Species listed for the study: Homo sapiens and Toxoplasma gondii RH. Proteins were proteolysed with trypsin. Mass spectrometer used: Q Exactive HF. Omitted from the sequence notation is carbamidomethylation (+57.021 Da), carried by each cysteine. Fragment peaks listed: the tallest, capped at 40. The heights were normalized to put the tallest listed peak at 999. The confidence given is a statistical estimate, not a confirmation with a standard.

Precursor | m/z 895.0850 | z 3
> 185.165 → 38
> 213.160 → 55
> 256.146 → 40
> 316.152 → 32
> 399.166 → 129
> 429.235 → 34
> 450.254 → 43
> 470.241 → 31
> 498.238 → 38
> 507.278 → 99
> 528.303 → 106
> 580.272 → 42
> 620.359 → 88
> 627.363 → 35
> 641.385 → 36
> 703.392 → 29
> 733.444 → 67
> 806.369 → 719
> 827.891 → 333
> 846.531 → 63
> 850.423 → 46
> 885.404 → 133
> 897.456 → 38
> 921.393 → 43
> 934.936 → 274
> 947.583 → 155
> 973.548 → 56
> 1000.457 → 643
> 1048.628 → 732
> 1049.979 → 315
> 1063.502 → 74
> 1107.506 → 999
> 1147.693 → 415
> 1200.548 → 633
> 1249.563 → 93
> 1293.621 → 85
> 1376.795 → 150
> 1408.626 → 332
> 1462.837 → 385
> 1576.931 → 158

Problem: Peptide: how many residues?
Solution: The peptide has 21 residues.

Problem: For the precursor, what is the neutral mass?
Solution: In daltons, 2682.233, from (m/z − 1.00728) × 3.

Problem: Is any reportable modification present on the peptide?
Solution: None.

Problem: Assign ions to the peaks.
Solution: 399.166 internal PWD, 470.241 b4, 498.238 internal VPWD, 580.272 y4, 806.369 y6, 827.891 y12(2+), 885.404 y13(2+), 921.393 y7, 934.936 y14(2+), 1000.457 y15(2+), 1049.979 y16(2+), 1107.506 y17(2+), 1200.548 y18(2+)

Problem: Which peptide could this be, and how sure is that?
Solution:
1. SVPWDVMVDMFLWRDPEEFER (very high, 99%)
Probable second peptide in the scan: IVISDLVTTLLLGTTTK [z=2] - 213.160 b2, 450.254 y4, 507.278 y5, 528.303 b5, 620.359 y6, 641.385 b6, 733.444 y7, 846.531 y8, 947.583 y9, 1048.628 y10, 1147.693 y11, 1462.837 y14